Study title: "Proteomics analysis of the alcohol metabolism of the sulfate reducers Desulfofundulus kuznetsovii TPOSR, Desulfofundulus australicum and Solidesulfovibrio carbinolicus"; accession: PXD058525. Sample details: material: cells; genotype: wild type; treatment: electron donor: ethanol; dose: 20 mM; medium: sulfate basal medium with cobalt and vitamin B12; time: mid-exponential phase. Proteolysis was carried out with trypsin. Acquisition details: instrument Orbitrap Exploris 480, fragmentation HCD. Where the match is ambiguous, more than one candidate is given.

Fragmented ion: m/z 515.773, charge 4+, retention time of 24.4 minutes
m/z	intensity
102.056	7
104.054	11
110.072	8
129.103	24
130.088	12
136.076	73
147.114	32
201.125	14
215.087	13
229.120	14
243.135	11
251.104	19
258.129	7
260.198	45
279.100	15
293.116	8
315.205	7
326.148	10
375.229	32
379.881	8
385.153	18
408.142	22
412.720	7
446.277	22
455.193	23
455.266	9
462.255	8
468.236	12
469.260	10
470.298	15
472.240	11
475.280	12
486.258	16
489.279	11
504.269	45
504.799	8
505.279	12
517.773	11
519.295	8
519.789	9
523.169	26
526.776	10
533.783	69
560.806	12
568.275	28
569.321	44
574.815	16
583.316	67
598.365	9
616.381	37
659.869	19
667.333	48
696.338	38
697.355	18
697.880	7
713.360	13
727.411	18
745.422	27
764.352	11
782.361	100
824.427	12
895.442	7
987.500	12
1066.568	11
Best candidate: TSHEIQKIEVIDYEDIK
How sure: 99%
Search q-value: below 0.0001; Protein match: Pyruvate:ferredoxin oxidoreductase (nifJ, A0A4P6HK05); Position in protein: 176-192; Neutral mass: 2059.063 Da
Peak identities: y1 = 147.11, y2 = 260.20, y3 = 375.23, y4 = 504.27, y5 = 667.33, y6 = 782.36, y7 = 895.44, b3 = 326.15, b4 = 455.19, b5 = 568.28, b6 = 696.34, b7 = 824.43, b7++ = 412.72, b8++ = 469.26, b9 = 1066.57, b9++ = 533.78, b10++ = 583.32, y1-H2O = 129.10, y1-NH3 = 130.09, y4-H2O = 486.26, y6-H2O = 764.35, int EV-CO = 201.13, int EV = 229.12, int EI = 243.14, int DY-CO = 251.10, int DY = 279.10, int YE = 293.12, int DYE = 408.14, int KIEV = 470.30, int DYED = 523.17, Imm-E = 102.06, Imm-H = 110.07, Imm-Y = 136.08